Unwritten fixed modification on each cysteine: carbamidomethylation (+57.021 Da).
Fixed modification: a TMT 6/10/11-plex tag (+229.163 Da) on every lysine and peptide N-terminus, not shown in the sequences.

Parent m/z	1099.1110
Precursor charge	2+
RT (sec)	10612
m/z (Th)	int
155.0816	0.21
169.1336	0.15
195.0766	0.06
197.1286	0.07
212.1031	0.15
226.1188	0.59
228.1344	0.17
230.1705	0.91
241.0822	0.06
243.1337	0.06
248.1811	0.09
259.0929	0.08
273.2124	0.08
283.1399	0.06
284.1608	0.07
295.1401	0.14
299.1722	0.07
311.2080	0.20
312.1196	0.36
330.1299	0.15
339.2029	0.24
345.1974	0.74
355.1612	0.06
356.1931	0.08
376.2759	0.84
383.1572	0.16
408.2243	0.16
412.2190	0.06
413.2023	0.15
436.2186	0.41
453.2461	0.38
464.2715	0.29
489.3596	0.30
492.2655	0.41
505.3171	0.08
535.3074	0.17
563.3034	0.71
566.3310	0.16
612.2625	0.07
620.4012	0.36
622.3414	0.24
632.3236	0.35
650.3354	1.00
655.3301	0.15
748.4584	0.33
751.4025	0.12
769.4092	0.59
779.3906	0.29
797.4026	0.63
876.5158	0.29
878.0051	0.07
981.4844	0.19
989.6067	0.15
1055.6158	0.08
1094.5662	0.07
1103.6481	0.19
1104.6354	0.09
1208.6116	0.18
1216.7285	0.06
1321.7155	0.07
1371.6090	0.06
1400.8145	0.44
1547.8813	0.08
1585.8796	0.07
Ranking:
#1 DFASFPSINLQQMLK [99%]
Modifications: only the fixed ones; Precursor mass error: +2.5 ppm; Intensity explained: 66%; Bonds covered: 13 of 14; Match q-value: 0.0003; Source protein: Protein O-glucosyltransferase 3 (POGLUT3, Q7Z4H8); Species: Homo sapiens; Measured neutral mass: 2196.207 Da
Assigned peaks: 228.1344 (int(IN)), 230.1705 (tag ion), 345.1974 (b1), 356.1931 (int(NLQ)), 376.2759 (y1), 412.2190 (int(PSIN)), 464.2715 (a2), 489.3596 (y2), 492.2655 (b2), 535.3074 (a3), 563.3034 (b3), 620.4012 (y3), 622.3414 (a4), 632.3236 (b4-18), 650.3354 (b4), 748.4584 (y4), 769.4092 (a5), 779.3906 (b5-18), 797.4026 (b5), 876.5158 (y5), 981.4844 (b7), 989.6067 (y6), 1094.5662 (b8), 1103.6481 (y7), 1208.6116 (b9), 1216.7285 (y8), 1400.8145 (y10), 1547.8813 (y11)

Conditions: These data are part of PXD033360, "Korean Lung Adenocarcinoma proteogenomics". Organism of origin: Homo sapiens. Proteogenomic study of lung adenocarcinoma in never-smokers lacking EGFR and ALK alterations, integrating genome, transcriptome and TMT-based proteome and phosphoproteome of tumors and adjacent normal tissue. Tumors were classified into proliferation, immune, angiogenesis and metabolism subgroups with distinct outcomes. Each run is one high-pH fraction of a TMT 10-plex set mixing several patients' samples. Protease for the digest: trypsin. Acquired on Q Exactive with HCD.